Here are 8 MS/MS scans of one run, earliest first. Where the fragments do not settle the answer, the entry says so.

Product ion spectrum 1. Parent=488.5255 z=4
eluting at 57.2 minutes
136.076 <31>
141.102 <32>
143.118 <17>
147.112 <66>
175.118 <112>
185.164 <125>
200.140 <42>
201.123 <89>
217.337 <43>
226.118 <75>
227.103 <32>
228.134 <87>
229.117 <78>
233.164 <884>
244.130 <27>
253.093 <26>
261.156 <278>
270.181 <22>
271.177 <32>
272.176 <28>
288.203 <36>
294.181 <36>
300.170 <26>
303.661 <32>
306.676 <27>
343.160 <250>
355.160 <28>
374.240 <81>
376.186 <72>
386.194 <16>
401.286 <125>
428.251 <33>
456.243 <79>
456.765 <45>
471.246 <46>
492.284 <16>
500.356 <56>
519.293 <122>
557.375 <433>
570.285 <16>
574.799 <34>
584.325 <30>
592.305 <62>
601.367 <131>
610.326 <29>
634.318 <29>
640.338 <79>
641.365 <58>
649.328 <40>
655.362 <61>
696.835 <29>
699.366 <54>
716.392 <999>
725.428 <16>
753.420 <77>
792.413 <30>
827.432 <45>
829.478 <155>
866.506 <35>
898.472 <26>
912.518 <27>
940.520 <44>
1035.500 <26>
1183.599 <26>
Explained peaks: 147.112 = y1, 294.181 = y2, 519.293 = y4, 634.318 = y5, 386.194 = y6^2+, 716.392 = b13^2+, 185.164 = a2, 640.338 = internal PGRDTL
Candidate peptides:
  VLPGRDTLILTHDPQFK with an M+1 precursor: 0.55

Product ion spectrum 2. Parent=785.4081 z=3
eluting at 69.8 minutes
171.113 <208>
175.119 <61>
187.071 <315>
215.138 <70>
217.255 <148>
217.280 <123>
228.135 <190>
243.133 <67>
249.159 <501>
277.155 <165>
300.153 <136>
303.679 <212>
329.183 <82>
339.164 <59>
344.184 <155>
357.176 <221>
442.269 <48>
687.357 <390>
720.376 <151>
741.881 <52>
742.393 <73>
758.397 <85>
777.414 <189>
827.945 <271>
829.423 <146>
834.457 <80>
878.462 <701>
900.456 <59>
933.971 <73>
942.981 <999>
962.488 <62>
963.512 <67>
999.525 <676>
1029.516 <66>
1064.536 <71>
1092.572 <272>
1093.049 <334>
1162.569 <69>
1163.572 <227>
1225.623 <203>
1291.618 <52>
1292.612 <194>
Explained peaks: 175.119 = y1, 687.357 = y6, 344.184 = y6^2+, 758.397 = y7, 1029.516 = y10, 1225.623 = y12, 777.414 = y15^2+, 827.945 = y16^2+, 878.462 = y17^2+, 942.981 = y18^2+, 999.525 = y19^2+, 171.113 = b2, 228.135 = b3, 357.176 = b4, 933.971 = y18-18^2+, 339.164 = b4-18, 329.183 = a4, 187.071 = internal GE, 215.138 = internal EI-28, 243.133 = internal EI, 300.153 = internal LGE
Candidate peptides:
  GLGEIETTATRPVEAAAPGVMQR: 0.99
Mods: none; Explained intensity: 63%; Protein match: ATP synthase subunit alpha (atpA, P95787); Termini: one end was not made by the enzyme

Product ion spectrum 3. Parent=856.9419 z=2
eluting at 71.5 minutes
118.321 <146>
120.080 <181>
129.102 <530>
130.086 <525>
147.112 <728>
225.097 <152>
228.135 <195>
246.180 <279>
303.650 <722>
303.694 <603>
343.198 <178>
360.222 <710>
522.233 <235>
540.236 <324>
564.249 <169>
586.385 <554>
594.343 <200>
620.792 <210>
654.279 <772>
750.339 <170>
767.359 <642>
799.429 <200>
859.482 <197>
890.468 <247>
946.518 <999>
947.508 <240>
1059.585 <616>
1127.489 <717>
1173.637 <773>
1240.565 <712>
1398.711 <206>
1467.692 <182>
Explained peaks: 147.112 = y1, 246.180 = y2, 360.222 = y3, 586.385 = y5, 859.482 = y8, 946.518 = y9, 1059.585 = y10, 1173.637 = y11, 799.429 = y15^2+, 540.236 = b5, 654.279 = b6, 767.359 = b7, 1127.489 = b11, 564.249 = b11^2+, 1240.565 = b12, 620.792 = b12^2+, 1467.692 = b14, 129.102 = y1-18, 130.086 = y1-17, 343.198 = y3-17, 522.233 = b5-18, 750.339 = b7-17, 225.097 = internal SH, 228.135 = internal NL
Candidate peptides:
  N[Deamidated]SLSHNLSTGDLLNVK: 0.98
Mods: deamidation on N1; Explained intensity: 81%; Protein match: Aldehyde-alcohol dehydrogenase (adhE, A0AAX1K2M4)

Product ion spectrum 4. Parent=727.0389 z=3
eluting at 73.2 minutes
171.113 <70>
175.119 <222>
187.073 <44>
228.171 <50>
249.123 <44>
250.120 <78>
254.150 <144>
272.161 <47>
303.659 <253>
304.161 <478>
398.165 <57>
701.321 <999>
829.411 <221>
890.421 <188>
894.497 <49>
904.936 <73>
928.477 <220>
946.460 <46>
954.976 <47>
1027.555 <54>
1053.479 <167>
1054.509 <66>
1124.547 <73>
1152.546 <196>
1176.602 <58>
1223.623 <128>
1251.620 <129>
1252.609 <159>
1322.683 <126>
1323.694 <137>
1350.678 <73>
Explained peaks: 175.119 = y1, 304.161 = y2, 701.321 = y6, 829.411 = y7, 928.477 = y8, 1027.555 = y9, 904.936 = y16^2+, 171.113 = b2, 272.161 = b3, 890.421 = b9, 1053.479 = b10, 1152.546 = b11, 1251.620 = b12, 1350.678 = b13, 254.150 = b3-18, 1223.623 = a12, 228.171 = internal VK, 398.165 = internal PAND
Candidate peptides:
  GLTVGPDIDYVVVKPANDER with a sodium ion in place of a proton (+21.982 Da); the site is not settled: 0.90
Protein match: Isoleucine--tRNA ligase (ileS, Q8DVD3)

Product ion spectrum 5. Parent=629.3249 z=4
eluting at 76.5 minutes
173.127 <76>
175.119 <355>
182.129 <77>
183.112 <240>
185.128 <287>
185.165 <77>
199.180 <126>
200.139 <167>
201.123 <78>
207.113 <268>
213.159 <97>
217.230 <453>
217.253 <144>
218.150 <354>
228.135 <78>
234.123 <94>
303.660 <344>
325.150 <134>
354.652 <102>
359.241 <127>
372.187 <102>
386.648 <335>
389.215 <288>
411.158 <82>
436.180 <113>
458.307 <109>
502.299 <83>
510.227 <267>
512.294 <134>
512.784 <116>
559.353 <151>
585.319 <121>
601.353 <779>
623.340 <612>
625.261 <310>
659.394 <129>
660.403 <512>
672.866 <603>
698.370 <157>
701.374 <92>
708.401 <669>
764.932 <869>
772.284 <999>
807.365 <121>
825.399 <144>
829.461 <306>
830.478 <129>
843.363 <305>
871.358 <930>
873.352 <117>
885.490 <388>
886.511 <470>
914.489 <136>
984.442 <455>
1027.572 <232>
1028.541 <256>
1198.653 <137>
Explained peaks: 218.150 = y2, 389.215 = y4, 502.299 = y5, 885.490 = y9, 623.340 = y12^2+, 672.866 = y13^2+, 708.401 = y14^2+, 764.932 = y15^2+, 701.374 = y20^3+, 411.158 = b4, 510.227 = b5, 625.261 = b6, 772.284 = b7, 386.648 = b7^2+, 871.358 = b8, 436.180 = b8^2+, 984.442 = b9, 200.139 = y2-18, 201.123 = y2-17, 372.187 = y4-17, 512.294 = y10-18^2+, 512.784 = y10-17^2+, 807.365 = b8-64, 843.363 = a8, 185.128 = internal LA, 185.165 = internal VI-28, 213.159 = internal VI, 228.135 = internal AVG
Candidate peptides:
  ASHDVDM[Oxidation]VILAVGFRPNTALGNAK with an M+2 precursor: 0.90
Mods: oxidation on M7; Explained intensity: 58%

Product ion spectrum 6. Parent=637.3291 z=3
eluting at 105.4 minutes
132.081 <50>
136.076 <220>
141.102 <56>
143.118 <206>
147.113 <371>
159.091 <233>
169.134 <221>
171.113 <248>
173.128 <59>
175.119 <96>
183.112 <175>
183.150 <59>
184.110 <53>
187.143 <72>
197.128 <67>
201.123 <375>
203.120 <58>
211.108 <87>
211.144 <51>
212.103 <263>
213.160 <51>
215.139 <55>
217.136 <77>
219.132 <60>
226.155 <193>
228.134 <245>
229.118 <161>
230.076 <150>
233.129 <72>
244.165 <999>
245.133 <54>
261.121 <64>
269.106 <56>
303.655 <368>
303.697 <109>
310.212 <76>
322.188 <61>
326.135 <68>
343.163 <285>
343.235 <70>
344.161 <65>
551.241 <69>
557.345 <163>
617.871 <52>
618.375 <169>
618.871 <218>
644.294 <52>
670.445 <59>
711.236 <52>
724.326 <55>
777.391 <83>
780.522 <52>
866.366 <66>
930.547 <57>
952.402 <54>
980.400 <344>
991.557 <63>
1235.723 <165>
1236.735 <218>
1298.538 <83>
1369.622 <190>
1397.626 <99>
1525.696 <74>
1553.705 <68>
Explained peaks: 147.113 = y1, 244.165 = y2, 343.235 = y3, 670.445 = y6, 777.391 = y13^2+, 171.113 = b2, 551.241 = b6, 866.366 = b8, 980.400 = b9, 226.155 = y2-18, 143.118 = a2, 310.212 = internal LVP, 136.076 = immonium Y, 159.091 = immonium W
Candidate peptides:
  LGVSGDWENPYITLVPK plus a sodium ion in place of a proton (+21.982 Da), site not determined: 0.90
Protein match: Isoleucine--tRNA ligase (ileS, Q8DVD3)

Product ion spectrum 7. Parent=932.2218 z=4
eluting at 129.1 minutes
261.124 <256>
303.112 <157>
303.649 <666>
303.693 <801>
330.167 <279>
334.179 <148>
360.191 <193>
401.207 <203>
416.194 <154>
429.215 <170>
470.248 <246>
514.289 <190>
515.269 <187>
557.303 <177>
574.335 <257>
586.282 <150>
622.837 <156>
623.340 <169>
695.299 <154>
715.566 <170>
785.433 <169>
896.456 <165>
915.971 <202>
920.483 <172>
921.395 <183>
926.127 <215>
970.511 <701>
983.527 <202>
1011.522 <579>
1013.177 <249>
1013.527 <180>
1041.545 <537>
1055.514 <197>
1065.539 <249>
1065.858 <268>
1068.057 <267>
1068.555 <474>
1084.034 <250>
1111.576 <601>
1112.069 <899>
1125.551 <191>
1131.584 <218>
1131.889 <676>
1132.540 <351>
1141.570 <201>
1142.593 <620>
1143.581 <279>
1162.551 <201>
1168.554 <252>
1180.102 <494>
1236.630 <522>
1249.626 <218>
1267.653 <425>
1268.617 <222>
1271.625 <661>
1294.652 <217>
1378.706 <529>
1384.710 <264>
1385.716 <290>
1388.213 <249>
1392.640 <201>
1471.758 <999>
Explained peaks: 574.335 = y9^2+, 1011.522 = y17^2+, 1068.057 = y18^2+, 1111.576 = y19^2+, 1180.102 = y20^2+, 1236.630 = y21^2+, 1388.213 = y24^2+, 1065.539 = y28^3+, 1131.584 = y30^3+, 334.179 = b3, 622.837 = y10-18^2+, 623.340 = y10-17^2+, 1068.555 = y18^2+ iso1, 1112.069 = y19^2+ iso1
Candidate peptides:
  GIYPTSANFSTDLHSLGQFIQEGN[Deamidated]RNLFETVIR: 0.55
  GIYPTSANFSTDLHSLGQ[Deamidated]FIQEGNRNLFETVIR: 0.15
  GIYPTSANFSTDLHSLGQFIQ[Deamidated]EGNRNLFETVIR: 0.10
  GIYPTSANFSTDLHSLGQFIQEGNRN[Deamidated]LFETVIR: 0.10
Same sequence; the site is what is uncertain.
Protein match: Glucose-6-phosphate isomerase (pgi, Q9X670)

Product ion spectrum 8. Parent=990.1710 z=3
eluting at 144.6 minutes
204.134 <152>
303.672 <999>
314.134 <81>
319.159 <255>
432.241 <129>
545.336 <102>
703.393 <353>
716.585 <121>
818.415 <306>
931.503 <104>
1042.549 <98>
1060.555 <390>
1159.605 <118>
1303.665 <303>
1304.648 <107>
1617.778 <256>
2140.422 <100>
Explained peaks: 204.134 = y2, 319.159 = y3, 432.241 = y4, 545.336 = y5, 703.393 = y7, 818.415 = y8, 931.503 = y9, 1060.555 = y10, 1159.605 = y11, 1303.665 = y13, 1042.549 = y10-18, 314.134 = internal EPS
Candidate peptides:
  TTLFNLLTGVYEPSEGSVELDGTLLN[Deamidated]GK: 0.90
Mods: deamidation on N26; Explained intensity: 60%; Protein match: ABC transporter ATP-binding protein (IGS65_000435, A0AAX1K376)

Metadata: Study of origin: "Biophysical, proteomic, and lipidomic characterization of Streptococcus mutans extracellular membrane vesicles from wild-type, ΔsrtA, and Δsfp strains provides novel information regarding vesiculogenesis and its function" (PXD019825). Sample from Streptococcus mutans serotype C. Recorded for this sample: material: cytoplasmic membrane; medium: Terleckyj defined medium; genotype: wild type. Digestion was done with trypsin. The peptides were measured on Q Exactive HF.